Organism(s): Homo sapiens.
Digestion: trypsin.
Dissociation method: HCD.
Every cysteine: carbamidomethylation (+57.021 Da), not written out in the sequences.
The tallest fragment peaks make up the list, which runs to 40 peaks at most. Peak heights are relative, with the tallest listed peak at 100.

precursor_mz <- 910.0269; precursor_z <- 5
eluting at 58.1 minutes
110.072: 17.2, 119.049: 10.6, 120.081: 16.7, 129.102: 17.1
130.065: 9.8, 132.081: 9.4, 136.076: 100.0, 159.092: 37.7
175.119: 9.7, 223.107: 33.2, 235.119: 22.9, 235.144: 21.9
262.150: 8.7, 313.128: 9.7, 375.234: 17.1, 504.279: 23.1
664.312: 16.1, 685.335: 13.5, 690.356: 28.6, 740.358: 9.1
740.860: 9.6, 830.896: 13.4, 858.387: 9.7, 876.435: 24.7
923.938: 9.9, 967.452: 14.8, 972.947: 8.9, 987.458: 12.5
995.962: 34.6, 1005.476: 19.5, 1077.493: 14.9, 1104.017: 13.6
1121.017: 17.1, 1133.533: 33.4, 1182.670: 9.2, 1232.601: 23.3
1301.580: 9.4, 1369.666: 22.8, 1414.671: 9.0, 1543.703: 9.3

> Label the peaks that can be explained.
y1 +R 175.119; y2 +S 262.150; y3 +L 375.234; y4 +E 504.279; y5 +W 690.356; y6 +W 876.435; y7 +E 1005.476; y8 +Q 1133.533; y9 +V 1232.601; y10 +H 1369.666; y10^2+ 685.335; y12^2+ +YQ 830.896; y13^2+ +W 923.938; y14^2+ +S 967.452; y15^2+ +G 995.962; y15^3+ 664.312; y16^2+ +Y 1077.493; y17^2+ +S 1121.017; b11 1301.580; b12 +L 1414.671; b13 +E 1543.703; b19^2+ 1104.017; y7-18 987.458; y11-18^2+ 740.358; y11-17^2+ 740.860; a2 235.144; int(PH) 235.119; imm(H) 110.072; imm(F) 120.081; imm(Y) 136.076; imm(W) 159.092

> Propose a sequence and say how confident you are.
VYPHPGTWESFLEKFMAGEVSYGSWYQHVQEWWELSR
Confidence: 0.99

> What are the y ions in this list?
y1, y2, y3, y4, y5, y6, y7, y8, y9, y10, y12, y13, y14, y15, y16 and y17.

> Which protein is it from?
Sulfotransferase 1A2 (SULT1A2, P50226), residues 148 to 184.